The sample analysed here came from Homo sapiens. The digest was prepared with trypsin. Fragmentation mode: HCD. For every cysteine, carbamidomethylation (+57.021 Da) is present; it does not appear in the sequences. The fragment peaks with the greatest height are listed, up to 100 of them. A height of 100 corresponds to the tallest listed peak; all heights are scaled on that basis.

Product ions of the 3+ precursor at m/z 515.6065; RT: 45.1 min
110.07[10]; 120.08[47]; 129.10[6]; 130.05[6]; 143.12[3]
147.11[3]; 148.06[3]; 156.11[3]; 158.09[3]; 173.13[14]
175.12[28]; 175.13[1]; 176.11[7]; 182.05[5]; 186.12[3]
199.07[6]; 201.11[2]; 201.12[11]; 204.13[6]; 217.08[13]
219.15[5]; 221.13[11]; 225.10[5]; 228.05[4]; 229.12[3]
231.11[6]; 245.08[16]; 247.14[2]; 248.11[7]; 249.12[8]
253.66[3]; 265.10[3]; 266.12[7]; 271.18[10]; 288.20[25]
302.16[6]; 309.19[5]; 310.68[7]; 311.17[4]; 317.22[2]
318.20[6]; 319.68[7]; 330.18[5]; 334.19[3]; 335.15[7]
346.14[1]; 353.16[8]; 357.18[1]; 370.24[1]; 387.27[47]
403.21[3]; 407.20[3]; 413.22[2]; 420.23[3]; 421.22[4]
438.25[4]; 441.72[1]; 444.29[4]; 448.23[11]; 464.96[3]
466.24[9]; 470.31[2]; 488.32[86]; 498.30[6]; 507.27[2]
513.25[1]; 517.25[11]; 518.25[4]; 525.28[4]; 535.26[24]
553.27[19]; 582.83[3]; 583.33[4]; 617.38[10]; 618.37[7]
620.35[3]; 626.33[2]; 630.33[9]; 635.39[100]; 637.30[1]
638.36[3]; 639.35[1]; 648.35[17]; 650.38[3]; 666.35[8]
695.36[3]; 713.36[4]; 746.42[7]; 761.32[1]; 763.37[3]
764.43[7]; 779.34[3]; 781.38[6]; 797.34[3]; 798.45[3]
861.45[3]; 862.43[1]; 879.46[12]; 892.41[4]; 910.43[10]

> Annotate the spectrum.
175.12: y1; 288.20: y2; 387.27: y3; 488.32: y4; 635.39: y5; 318.20: y5 2+; 764.43: y6; 879.46: y7; 266.12: b3; 353.16: b4; 466.24: b5; 553.27: b6; 666.35: b7; 781.38: b8; 910.43: b9; 158.09: y1-NH3; 271.18: y2-NH3; 370.24: y3-NH3; 470.31: y4-H2O; 617.38: y5-H2O; 309.19: y5-H2O 2+; 746.42: y6-H2O; 861.45: y7-H2O; 862.43: y7-NH3; 248.11: b3-H2O; 335.15: b4-H2O; 448.23: b5-H2O; 535.26: b6-H2O; 648.35: b7-H2O; 763.37: b8-H2O; 892.41: b9-H2O; 438.25: a5; 525.28: a6; 638.36: a7; 173.13: int SL-CO; 201.12: int SL; 217.08: int N(+0.98)E-CO; 221.13: int FT-CO; 225.10: int HS; 229.12: int LN(+0.98); 231.11: int FT-H2O; 245.08: int N(+0.98)E; 249.12: int FT; 110.07: Imm-H; 120.08: Imm-F

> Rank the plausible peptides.
1. GAHSLSLN(+0.98)EFTVIR 0.99

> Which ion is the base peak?
The peak at m/z 635.39 is the ion y5, which here means the last 5 residues (FTVIR), charge 1+.